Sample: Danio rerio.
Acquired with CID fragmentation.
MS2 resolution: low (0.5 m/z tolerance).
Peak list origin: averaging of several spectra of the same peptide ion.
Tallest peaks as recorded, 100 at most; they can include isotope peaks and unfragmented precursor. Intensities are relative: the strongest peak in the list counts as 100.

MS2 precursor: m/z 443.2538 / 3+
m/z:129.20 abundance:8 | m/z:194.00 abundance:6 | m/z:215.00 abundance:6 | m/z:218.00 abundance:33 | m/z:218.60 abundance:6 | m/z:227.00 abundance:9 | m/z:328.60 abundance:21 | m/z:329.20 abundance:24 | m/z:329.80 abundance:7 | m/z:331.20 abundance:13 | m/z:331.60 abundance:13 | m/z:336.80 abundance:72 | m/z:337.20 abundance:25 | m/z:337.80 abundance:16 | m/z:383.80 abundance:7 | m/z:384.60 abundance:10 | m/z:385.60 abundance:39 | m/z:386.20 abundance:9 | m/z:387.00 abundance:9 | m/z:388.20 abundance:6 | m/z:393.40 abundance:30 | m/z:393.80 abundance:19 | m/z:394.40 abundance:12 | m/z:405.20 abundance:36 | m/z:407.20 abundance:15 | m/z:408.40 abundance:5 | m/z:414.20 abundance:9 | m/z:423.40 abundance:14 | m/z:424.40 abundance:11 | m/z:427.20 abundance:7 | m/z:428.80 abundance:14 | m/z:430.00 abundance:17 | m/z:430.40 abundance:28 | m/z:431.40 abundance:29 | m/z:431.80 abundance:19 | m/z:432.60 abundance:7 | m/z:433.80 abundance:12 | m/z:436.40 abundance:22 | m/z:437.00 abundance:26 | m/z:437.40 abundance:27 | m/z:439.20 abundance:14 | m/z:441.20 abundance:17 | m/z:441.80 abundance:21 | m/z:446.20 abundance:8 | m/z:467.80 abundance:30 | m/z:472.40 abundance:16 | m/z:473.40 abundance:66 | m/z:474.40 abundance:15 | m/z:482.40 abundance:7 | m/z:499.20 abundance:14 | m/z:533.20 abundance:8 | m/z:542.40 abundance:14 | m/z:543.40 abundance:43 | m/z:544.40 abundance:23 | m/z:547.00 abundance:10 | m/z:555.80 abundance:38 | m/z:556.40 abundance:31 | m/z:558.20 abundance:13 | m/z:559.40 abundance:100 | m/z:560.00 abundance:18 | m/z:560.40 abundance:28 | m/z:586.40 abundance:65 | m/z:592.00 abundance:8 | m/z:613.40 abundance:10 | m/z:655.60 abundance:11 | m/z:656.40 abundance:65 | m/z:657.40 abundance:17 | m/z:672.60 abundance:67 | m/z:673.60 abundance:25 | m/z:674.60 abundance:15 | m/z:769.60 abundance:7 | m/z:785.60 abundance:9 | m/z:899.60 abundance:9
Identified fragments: 218.00 (y2+), 331.20 (y3+), 430.40 (y4+), 559.40 (y5+), 672.60 (y6+), 336.80 (y6++), 785.60 (y7+), 393.40 (y7++), 428.80 (y8++), 586.40 (y11++), 472.40 (b5+), 543.40 (b6+), 656.40 (b7+), 769.60 (b8+), 385.60 (b8++), 555.80 (b11++), 542.40 (y5-NH3+), 437.40 (precursor-H2O+++), 657.40 (b7+ isotope), 673.60 (y6+ isotope)
Proposed peptides: {"GVDEAAIIEVLAK": "99%"}
Matched intensity: 47%
Cleavages seen: 8 of 12